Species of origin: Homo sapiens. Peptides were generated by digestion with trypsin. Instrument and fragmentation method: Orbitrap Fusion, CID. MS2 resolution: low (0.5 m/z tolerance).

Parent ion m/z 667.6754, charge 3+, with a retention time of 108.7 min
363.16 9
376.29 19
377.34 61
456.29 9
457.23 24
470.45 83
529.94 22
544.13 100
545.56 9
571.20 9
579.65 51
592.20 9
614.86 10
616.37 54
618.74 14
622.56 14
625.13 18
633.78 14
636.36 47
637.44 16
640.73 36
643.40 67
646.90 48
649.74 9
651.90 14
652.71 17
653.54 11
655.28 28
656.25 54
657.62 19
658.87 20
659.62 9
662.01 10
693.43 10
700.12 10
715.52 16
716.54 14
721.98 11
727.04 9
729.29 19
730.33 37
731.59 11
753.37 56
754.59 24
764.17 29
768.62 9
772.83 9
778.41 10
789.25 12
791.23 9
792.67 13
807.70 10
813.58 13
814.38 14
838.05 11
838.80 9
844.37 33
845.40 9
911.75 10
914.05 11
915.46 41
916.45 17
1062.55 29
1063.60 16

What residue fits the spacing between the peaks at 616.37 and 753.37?
The step is 137.00; histidine (H) has residue mass 137.06 and matches it.

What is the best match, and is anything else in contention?
(tmt)-C(cam)ILHWFANWSGPQR
ID confidence: almost certain, 99%
Competing matches: none close

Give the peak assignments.
y5+	544.13
b5++	470.45
b4++	377.34
b4+	753.37
b3+	616.37
b7++	579.65
b8++	636.36
y8+	915.46
y6+	730.33
y7+	844.37
y9+	1062.55
y4+	457.23
b9++	729.29
y8+ M+1	916.45
y9+ M+1	1063.60
b13++	914.05
y11++	693.43
b10++	772.83
y7+ M+1	845.40

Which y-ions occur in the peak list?
y4, y5, y6, y7, y8, y9 and y11.